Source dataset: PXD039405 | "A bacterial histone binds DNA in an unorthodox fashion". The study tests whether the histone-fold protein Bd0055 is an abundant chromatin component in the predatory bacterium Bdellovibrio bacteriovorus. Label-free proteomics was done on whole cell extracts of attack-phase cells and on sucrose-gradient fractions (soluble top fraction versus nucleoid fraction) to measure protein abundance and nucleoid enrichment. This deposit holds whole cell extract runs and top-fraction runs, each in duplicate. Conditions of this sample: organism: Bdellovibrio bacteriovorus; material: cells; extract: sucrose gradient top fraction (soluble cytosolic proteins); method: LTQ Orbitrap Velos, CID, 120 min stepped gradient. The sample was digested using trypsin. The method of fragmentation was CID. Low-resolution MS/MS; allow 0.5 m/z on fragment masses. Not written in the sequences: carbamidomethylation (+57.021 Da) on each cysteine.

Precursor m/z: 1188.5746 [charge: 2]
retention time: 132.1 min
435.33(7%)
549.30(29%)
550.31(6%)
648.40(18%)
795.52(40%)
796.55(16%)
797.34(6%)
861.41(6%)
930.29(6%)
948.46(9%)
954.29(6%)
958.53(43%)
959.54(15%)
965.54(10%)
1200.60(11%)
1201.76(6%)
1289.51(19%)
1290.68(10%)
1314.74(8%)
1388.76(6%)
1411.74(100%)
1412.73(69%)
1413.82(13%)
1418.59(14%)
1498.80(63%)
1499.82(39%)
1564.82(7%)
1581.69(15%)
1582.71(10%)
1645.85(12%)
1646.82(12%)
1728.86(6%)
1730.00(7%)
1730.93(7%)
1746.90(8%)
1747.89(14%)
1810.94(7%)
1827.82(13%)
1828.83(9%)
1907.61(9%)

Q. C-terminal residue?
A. R = arginine.

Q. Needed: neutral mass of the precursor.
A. From (m/z − 1.00728) × 2 we get 2375.135 Da.

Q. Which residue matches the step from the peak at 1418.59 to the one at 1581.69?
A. Subtraction gives 163.10, which matches the residue mass of tyrosine (Y) (163.06).

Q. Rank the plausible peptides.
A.
1) ILNECTM[Oxidation]SPNIEYFVNFIR | 99%

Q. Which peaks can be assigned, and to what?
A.
| m/z | ion |
|---|---|
| 435.33 | y3 |
| 549.30 | y4 |
| 648.40 | y5 |
| 795.52 | y6 |
| 958.53 | y7 |
| 1200.60 | y9 |
| 1314.74 | y10 |
| 1411.74 | y11 |
| 1498.80 | y12 |
| 1645.85 | y13 |
| 1746.90 | y14 |
| 954.29 | y15²⁺ |
| 965.54 | b8 |
| 1289.51 | b11 |
| 1418.59 | b12 |
| 1581.69 | b13 |
| 1827.82 | b15 |
| 861.41 | b7-NH3 |
| 948.46 | b8-NH3 |
| 1564.82 | b13-NH3 |
| 1810.94 | b15-NH3 |
| 550.31 | y4 iso1 |
| 796.55 | y6 iso1 |
| 959.54 | y7 iso1 |
| 1201.76 | y9 iso1 |
| 1290.68 | b11 iso1 |
| 1412.73 | y11 iso1 |
| 1499.82 | y12 iso1 |
| 1582.71 | b13 iso1 |
| 1646.82 | y13 iso1 |
| 1828.83 | b15 iso1 |